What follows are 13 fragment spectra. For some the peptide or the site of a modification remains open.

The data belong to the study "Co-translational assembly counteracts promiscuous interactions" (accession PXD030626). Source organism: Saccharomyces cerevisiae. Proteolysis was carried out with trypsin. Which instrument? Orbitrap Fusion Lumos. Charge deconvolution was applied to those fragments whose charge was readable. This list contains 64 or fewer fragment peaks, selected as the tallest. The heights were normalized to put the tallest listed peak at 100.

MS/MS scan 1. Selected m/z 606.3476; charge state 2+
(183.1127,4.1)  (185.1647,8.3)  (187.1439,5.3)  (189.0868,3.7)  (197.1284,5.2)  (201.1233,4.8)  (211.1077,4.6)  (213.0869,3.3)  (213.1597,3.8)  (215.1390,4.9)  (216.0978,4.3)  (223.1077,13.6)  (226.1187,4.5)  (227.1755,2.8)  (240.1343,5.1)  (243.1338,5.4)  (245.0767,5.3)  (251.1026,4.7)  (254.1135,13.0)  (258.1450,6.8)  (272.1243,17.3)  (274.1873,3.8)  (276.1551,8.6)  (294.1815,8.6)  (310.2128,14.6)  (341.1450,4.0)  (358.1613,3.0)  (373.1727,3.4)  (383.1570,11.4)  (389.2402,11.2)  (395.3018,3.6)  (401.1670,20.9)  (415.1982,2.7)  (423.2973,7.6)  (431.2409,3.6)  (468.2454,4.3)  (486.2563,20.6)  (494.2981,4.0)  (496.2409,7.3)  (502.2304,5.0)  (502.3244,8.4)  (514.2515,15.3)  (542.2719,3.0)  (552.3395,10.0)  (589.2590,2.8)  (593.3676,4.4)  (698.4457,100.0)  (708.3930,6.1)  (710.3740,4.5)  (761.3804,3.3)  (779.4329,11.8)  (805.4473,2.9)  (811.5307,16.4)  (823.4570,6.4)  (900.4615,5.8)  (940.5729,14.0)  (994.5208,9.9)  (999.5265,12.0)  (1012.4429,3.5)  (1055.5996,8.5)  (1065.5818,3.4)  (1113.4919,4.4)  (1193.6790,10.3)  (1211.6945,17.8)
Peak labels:
276.1551	y2 +EK
389.2402	y3 +L
502.3244	y4 +L
698.4457	y6 +PV
811.5307	y7 +I
940.5729	y8 +E
1055.5996	y9 +D
272.1243	b2 +[Formyl]-KD
401.1670	b3 +E
514.2515	b4 +I
710.3740	b6 +PV
823.4570	b7 +L
1065.5818	b9 +LE
258.1450	y2-H2O
254.1135	b2-H2O
383.1570	b3-H2O
496.2409	b4-H2O
805.4473	b7-H2O
373.1727	a3
486.2563	a4
1211.6945	precursor
185.1647	VL-CO internal
197.1284	PV internal
213.1597	VL internal
215.1390	EI-CO internal
227.1755	LL internal
243.1338	EI internal
245.0767	DE internal
310.2128	IPV internal
358.1613	DEI internal
423.2973	IPVL internal
552.3395	PVLLE internal
Assignment: [Formyl]-KDEIPVLLEK
Confidence in the match: 0.85
Modified residues: formylation on the N-terminus
Monoisotopic mass: 1210.6809 Da
Backbone bonds with an ion: 8 of 9
Observed mass: 1210.681 Da

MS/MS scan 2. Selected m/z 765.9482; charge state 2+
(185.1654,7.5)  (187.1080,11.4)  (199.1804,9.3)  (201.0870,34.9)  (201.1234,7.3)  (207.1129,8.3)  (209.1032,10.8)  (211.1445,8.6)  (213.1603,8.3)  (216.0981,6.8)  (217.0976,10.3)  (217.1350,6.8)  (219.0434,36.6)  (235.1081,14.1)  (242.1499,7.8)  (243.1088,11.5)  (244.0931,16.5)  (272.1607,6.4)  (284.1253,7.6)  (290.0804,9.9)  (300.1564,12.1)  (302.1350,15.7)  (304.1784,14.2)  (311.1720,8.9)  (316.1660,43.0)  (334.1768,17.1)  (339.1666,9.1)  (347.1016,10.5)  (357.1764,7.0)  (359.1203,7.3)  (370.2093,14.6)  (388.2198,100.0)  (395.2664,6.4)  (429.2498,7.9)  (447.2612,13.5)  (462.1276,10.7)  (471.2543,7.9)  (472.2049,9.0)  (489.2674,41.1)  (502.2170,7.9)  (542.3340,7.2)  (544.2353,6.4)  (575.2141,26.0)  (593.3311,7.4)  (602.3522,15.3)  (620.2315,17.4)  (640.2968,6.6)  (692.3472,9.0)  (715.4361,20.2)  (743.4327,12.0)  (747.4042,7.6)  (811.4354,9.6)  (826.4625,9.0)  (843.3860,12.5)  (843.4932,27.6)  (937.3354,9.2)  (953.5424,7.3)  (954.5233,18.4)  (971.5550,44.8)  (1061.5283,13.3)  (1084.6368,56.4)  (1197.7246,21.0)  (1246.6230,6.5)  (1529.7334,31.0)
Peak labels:
388.2198	y4
489.2674	y5 +T
602.3522	y6 +L
715.4361	y7 +L
843.4932	y8 +Q
971.5550	y9 +Q
1084.6368	y10 +L
1197.7246	y11 +L
235.1081	b2 +FS
334.1768	b3 +V
447.2612	b4 +L
370.2093	y4-H2O
471.2543	y5-H2O
826.4625	y8-NH3
953.5424	y9-H2O
954.5233	y9-NH3
217.0976	b2-H2O
316.1660	b3-H2O
429.2498	b4-H2O
542.3340	b5-H2O
207.1129	a2
185.1654	VL-CO internal
187.1080	SV internal
213.1603	VL internal
242.1499	LQ internal
Assignment: FSVLLQQLLTPGSK
Confidence in the match: 0.99
Modified residues: none
Monoisotopic mass: 1529.8817 Da
Backbone bonds with an ion: 9 of 13
Observed mass: 1529.882 Da

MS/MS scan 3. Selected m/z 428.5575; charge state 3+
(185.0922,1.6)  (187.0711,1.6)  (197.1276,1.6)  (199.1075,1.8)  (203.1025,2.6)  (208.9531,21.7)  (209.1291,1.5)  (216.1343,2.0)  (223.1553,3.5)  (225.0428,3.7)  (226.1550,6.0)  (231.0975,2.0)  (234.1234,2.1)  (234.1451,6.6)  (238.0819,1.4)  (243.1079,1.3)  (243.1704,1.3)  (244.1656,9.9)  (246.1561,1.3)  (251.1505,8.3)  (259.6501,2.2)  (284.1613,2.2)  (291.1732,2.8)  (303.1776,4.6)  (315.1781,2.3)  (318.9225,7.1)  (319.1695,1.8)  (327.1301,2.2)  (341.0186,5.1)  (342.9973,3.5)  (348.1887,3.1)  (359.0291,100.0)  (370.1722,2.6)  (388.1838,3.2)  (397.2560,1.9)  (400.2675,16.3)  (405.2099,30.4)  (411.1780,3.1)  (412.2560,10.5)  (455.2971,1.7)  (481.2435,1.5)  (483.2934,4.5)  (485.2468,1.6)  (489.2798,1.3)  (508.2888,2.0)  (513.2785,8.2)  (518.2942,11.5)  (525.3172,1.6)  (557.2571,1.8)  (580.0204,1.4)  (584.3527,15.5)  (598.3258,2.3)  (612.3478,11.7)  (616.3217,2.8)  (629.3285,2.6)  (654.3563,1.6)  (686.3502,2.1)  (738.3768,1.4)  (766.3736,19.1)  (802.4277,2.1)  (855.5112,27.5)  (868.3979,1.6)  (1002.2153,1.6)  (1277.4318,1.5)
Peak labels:
234.1451	y2 +SK
348.1887	y3 +N
405.2099	y4 +G
518.2942	y5 +L
259.6501	y5++
629.3285	y6 +E[Dehydrated]
686.3502	y7 +G
226.1550	b2 +KP
412.2560	b4 +SV
483.2934	b5 +A
598.3258	b6 +D
766.3736	b8 +GE[Dehydrated]
216.1343	y2-H2O
388.1838	y4-NH3
209.1291	b2-NH3
319.1695	b7-H2O++
455.2971	a5
738.3768	a8
284.1613	PSV internal
Assignment: KPSVADGE[Dehydrated]LGNSK
Confidence in the match: 0.65
Alternatives: KPSVAD[Dehydrated]GELGNSK (prob. 0.20)
Observed mass: 1282.651 Da

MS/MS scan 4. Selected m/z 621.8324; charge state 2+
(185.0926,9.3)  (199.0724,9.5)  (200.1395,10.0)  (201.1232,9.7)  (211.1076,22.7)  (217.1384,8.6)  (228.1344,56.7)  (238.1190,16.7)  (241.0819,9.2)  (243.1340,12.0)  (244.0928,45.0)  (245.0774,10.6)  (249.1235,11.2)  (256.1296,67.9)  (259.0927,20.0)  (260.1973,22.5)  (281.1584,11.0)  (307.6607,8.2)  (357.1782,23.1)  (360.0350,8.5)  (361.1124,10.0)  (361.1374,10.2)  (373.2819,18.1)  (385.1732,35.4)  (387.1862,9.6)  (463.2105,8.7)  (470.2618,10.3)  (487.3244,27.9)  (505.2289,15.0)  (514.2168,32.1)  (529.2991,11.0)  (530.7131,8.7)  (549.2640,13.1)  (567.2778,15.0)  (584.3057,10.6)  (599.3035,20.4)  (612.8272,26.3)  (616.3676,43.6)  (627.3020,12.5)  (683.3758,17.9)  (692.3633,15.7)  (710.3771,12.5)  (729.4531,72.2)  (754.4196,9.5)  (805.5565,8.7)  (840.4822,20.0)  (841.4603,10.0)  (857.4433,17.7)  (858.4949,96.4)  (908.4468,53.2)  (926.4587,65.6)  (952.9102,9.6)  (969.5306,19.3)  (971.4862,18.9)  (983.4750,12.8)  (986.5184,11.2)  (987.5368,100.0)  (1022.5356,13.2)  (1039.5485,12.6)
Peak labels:
260.1973	y2 +LK
373.2819	y3 +L
487.3244	y4 +N
616.3676	y5 +E
729.4531	y6 +L
858.4949	y7 +E
987.5368	y8 +E
256.1296	b2 +[Formyl]-NI
385.1732	b3 +E
514.2168	b4 +E
627.3020	b5 +L
983.4750	b8 +ENL
840.4822	y7-H2O
841.4603	y7-NH3
969.5306	y8-H2O
238.1190	b2-H2O
228.1344	a2
357.1782	a3
599.3035	a5
612.8272	precursor-H2O++
241.0819	EE-H2O internal
243.1340	IE internal
244.0928	EN internal
259.0927	EE internal
470.2618	LENL internal
Assignment: [Formyl]-NIEELENLLK
Confidence in the match: 0.90
Modified residues: formylation on the N-terminus
Monoisotopic mass: 1241.6503 Da
Backbone bonds with an ion: 7 of 9
Observed mass: 1241.650 Da

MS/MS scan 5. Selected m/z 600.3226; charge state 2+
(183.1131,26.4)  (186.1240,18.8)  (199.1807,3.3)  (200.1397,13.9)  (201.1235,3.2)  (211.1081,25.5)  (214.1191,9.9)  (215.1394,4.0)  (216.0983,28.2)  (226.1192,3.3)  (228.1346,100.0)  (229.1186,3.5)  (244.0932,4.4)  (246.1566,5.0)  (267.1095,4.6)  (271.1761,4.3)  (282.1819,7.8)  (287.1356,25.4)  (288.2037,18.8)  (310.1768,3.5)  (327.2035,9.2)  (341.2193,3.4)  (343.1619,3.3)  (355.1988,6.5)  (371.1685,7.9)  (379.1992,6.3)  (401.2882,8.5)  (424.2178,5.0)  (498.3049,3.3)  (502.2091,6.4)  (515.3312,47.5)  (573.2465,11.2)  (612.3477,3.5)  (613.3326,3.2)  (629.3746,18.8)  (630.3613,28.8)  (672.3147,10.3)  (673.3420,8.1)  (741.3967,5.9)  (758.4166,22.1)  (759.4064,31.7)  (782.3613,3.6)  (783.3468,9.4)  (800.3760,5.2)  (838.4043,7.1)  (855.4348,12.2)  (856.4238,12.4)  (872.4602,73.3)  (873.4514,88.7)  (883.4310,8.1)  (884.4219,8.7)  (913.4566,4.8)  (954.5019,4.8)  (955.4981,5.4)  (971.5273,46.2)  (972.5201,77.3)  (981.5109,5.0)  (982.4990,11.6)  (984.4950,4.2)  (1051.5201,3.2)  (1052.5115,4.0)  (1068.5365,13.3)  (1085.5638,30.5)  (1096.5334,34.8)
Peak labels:
288.2037	y2 +LR
401.2882	y3 +I
515.3312	y4 +N
630.3613	y5 +N[Deamidated]
759.4064	y6 +E
873.4514	y7 +N
972.5201	y8 +V
228.1346	b2 +LN
327.2035	b3 +V
271.1761	y2-NH3
498.3049	y4-NH3
613.3326	y5-NH3
741.3967	y6-H2O
855.4348	y7-H2O
856.4238	y7-NH3
954.5019	y8-H2O
1068.5365	y9-H2O
211.1081	b2-NH3
310.1768	b3-NH3
424.2178	b4-NH3
200.1397	a2
186.1240	NV-CO internal
214.1191	NV internal
216.0983	NE-CO internal
244.0932	NE internal
341.2193	NIL internal
343.1619	VNE internal
955.4981	y8-H2O isotope
Assignment: LNVNEN[Deamidated]NILR
Confidence in the match: 0.95
Modified residues: deamidation on N6
Monoisotopic mass: 1198.6306 Da
Backbone bonds with an ion: 7 of 9
Observed mass: 1198.631 Da

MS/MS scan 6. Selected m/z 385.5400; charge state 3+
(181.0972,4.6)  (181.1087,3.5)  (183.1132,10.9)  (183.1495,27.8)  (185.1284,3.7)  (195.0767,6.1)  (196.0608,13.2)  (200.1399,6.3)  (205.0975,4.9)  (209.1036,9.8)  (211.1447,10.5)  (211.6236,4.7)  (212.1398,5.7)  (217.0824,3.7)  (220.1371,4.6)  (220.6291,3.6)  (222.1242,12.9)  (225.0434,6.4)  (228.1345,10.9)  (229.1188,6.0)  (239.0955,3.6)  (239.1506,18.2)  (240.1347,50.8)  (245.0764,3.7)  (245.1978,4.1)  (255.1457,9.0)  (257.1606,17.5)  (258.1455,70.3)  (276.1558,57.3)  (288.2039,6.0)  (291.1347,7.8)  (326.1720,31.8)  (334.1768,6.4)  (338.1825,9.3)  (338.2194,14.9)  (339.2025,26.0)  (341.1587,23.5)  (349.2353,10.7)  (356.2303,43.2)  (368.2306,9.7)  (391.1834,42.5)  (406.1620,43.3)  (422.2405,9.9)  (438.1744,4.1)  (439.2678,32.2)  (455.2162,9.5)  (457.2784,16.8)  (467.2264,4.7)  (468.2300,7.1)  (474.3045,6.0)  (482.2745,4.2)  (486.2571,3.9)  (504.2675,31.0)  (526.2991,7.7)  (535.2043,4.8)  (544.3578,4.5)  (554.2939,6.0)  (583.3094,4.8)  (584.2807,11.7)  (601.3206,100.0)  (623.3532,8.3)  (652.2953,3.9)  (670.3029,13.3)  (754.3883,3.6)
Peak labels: no assignments
Assignment: unknown
Observed mass: 1153.598 Da

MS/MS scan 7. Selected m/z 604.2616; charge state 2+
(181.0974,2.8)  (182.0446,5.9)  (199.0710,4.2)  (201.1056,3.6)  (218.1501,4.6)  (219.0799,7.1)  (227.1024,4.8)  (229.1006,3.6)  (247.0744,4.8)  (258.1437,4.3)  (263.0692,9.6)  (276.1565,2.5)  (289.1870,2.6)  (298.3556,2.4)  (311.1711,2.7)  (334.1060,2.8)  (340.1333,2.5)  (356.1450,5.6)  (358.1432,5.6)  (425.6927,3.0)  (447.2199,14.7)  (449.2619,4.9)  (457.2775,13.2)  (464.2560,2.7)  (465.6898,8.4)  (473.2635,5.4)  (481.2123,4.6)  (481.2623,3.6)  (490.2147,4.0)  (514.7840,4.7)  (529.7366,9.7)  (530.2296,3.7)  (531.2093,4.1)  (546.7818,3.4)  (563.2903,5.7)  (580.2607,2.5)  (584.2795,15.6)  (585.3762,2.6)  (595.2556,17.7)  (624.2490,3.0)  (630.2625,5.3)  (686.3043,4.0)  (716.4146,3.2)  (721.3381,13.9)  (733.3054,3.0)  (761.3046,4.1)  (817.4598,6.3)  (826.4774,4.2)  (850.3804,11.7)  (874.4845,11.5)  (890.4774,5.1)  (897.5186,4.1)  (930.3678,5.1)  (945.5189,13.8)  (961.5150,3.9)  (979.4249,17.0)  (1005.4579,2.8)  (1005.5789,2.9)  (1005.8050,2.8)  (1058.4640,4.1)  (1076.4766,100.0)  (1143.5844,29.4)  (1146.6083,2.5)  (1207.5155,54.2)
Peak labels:
276.1565	y2 +EK
447.2199	y4 +GN
584.2795	y5 +H
721.3381	y6 +H
850.3804	y7 +E
425.6927	y7++
979.4249	y8 +E
490.2147	y8++
1076.4766	y9 +P
229.1006	b2 +MP
358.1432	b3 +E
624.2490	b5 +EH
761.3046	b6 +H
531.2093	b9++ +GNE
258.1437	y2-H2O
481.2123	y8-H2O++
1058.4640	y9-H2O
529.7366	y9-H2O++
530.2296	y9-NH3++
340.1333	b3-H2O
201.1056	a2
733.3054	a6
595.2556	precursor-H2O++
1207.5155	precursor
227.1024	PE internal
356.1450	PEE internal
630.2625	PEEHH internal
Assignment: MPEEHHGNEK
Confidence in the match: 0.99
Modified residues: none
Monoisotopic mass: 1206.5088 Da
Backbone bonds with an ion: 8 of 9
Observed mass: 1206.509 Da

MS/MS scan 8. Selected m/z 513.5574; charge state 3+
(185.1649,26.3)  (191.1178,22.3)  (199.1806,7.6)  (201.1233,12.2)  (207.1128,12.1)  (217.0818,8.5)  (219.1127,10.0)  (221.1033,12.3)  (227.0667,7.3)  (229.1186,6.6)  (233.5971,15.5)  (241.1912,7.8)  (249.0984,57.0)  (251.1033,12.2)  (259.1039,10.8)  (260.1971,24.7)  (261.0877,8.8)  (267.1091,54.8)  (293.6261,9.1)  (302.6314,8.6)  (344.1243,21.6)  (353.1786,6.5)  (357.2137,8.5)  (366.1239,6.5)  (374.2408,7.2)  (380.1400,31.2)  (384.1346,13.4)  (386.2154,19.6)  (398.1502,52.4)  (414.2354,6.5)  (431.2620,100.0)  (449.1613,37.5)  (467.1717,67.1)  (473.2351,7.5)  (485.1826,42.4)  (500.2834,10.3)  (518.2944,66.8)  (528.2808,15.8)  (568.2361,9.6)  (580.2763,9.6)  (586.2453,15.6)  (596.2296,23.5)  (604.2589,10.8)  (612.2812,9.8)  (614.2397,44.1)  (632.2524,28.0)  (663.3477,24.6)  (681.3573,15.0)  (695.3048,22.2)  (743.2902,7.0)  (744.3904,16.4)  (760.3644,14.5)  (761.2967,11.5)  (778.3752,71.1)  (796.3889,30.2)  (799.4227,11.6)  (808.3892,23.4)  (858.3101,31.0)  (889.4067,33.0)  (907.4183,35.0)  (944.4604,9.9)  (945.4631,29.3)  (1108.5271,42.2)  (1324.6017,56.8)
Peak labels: no assignments
Assignment: unknown
Observed mass: 1537.650 Da

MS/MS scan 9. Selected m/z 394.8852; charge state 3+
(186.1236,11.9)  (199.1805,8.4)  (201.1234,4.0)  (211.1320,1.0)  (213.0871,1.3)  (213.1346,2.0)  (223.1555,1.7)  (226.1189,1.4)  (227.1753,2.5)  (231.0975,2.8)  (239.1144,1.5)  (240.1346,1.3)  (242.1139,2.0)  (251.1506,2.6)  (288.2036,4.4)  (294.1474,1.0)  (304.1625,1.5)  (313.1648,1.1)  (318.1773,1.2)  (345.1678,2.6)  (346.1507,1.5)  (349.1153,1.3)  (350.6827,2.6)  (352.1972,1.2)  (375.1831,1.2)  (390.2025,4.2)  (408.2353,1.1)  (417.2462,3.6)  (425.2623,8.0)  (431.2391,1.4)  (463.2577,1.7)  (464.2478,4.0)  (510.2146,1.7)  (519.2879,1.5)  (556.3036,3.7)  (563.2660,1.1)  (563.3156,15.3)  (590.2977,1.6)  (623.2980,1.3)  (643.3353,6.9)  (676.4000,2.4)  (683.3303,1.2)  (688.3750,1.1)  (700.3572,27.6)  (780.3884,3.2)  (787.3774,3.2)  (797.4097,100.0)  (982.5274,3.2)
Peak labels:
288.2036	y2 +LR
425.2623	y3 +H
213.1346	y3++
556.3036	y4 +M
643.3353	y5 +S
700.3572	y6 +G
350.6827	y6++
797.4097	y7 +P
463.2577	y8++ +K
982.5274	y9 +G
201.1234	b2 +SL
408.2353	y3-NH3
313.1648	y5-H2O++
683.3303	y6-NH3
780.3884	y7-NH3
390.2025	y7-H2O++
240.1346	b3-H2O
186.1236	GK internal
223.1555	HL-CO internal
242.1139	PGS internal
251.1506	HL internal
510.2146	PGSMH internal
623.2980	PGSMHL internal
Assignment: SLGKPGSMHLR
Confidence in the match: 0.99
Modified residues: none
Monoisotopic mass: 1181.6339 Da
Backbone bonds with an ion: 8 of 10
Observed mass: 1181.634 Da

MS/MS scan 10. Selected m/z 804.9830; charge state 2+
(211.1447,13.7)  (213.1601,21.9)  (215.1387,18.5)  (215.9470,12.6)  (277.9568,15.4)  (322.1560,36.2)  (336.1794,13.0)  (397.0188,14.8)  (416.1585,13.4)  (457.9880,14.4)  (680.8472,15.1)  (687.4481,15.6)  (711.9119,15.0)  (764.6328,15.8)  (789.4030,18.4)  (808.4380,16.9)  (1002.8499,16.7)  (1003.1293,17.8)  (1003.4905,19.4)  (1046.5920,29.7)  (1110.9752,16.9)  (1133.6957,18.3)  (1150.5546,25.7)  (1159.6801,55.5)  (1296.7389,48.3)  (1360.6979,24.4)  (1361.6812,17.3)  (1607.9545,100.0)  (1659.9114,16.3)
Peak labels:
687.4481	y6
1046.5920	y9 +MDI
1159.6801	y10 +L
1296.7389	y11 +H
213.1601	b2 +VL
808.4380	b7
1133.6957	b10 +ILV
1607.9545	precursor
Assignment: VLVHLMDILVSQIK isolated at M+1
Confidence in the match: 0.99
Modified residues: none
Monoisotopic mass: 1606.9480 Da
Backbone bonds with an ion: 7 of 13
Observed mass: 1607.951 Da (M+1 peak)

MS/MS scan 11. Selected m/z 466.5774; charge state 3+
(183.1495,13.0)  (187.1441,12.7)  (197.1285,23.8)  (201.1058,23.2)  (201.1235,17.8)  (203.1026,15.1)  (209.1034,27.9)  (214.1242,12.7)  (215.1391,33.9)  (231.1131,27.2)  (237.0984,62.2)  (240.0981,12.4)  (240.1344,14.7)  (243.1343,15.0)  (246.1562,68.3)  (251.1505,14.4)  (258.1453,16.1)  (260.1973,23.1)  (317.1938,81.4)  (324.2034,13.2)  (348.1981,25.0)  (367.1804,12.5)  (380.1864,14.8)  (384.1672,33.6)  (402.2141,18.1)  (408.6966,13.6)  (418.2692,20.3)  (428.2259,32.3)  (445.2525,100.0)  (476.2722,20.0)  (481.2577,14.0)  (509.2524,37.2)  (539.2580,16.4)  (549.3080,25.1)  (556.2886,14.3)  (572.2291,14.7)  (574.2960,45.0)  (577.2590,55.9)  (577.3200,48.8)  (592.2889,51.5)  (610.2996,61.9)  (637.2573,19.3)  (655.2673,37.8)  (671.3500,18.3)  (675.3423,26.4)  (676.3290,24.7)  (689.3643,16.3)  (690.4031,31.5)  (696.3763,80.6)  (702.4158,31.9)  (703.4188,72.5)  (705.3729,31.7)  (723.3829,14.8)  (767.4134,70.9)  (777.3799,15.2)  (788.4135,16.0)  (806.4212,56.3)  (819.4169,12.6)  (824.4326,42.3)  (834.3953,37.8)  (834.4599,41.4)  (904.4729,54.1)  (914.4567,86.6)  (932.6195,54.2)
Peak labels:
246.1562	y2 +AR
317.1938	y3 +A
445.2525	y4 +Q
574.2960	y5 +E
675.3423	y6 +T
509.2524	b4
610.2996	b5 +T
723.3829	b6 +I
824.4326	b7 +T
428.2259	y4-NH3
556.2886	y5-H2O
592.2889	b5-H2O
705.3729	b6-H2O
806.4212	b7-H2O
231.1131	a2
481.2577	a4
Assignment: [Glu->pyro-Glu]-EFLHTITEQAAR
Confidence in the match: 0.55
Observed mass: 1396.710 Da

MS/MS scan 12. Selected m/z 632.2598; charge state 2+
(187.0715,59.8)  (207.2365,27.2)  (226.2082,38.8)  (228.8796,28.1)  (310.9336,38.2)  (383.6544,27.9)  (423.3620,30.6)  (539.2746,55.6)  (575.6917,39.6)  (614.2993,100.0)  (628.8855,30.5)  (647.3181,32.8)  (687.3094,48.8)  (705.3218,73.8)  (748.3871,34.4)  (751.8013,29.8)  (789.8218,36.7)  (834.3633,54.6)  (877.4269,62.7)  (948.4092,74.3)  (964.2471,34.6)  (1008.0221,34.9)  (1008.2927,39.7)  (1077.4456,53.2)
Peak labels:
948.4092	y7
1077.4456	y8 +E
187.0715	b2 +GE
Assignment: GEEYQKMEYS
Confidence in the match: 0.25
Observed mass: 1262.505 Da

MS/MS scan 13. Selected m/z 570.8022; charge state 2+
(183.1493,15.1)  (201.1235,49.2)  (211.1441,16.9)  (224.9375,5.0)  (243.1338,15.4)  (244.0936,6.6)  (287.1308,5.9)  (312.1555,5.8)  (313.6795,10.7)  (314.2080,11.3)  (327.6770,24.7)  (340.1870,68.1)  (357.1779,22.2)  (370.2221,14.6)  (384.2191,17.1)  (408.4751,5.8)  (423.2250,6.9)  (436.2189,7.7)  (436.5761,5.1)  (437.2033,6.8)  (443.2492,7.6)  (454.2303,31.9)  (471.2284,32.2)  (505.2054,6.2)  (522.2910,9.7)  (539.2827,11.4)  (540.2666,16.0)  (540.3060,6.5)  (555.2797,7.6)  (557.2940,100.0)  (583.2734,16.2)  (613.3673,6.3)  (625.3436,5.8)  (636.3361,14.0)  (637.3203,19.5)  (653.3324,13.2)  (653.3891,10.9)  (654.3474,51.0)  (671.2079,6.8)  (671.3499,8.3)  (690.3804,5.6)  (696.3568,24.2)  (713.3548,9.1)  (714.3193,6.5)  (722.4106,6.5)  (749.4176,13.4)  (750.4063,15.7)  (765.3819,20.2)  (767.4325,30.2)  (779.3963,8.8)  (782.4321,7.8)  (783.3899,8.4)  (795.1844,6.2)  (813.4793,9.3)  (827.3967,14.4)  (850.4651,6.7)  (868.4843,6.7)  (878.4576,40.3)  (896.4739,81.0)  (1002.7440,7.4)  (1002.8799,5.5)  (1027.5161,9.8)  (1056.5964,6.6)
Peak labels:
827.3967	y6
1027.5161	y8 +SI
201.1235	b2 +LS
314.2080	b3 +I
443.2492	b4 +Q[Deamidated]
Assignment: LSIQ[Deamidated]YM[Oxidation]IQK
Confidence in the match: 0.35
Observed mass: 1139.590 Da